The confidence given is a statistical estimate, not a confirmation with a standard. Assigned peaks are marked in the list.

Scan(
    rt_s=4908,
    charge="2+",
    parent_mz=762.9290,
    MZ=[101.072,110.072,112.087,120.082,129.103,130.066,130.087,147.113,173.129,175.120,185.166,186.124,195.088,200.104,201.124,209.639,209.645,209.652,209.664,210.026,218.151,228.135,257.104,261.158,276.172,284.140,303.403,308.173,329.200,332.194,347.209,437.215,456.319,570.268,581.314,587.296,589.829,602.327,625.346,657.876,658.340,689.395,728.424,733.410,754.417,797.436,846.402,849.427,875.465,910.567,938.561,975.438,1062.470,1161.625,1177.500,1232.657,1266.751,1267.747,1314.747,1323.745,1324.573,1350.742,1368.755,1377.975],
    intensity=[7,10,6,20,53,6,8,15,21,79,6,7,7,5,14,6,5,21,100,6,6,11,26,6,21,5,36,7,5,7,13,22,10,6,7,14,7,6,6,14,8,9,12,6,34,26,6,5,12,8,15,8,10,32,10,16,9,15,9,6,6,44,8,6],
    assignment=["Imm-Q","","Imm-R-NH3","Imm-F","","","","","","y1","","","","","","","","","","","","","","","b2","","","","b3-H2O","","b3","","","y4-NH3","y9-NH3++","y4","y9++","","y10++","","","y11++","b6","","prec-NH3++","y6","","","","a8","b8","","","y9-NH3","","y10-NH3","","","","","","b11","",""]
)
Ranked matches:
#1 FKAPQRPIPWER (99%)
PTMs: none
Molecular formula: C72H109N21O16
Precursor mass error: +4.8 ppm
Explained intensity: 41%
Organism: Drosophila melanogaster
Observed mass: 1523.843 Da
Order not shown by the fragments: P4-R6, P7-I8, P9-E11

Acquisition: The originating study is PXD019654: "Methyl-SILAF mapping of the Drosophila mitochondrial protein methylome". Taxon: Drosophila melanogaster. The enzyme used for digestion was trypsin. How were the ions fragmented? By HCD.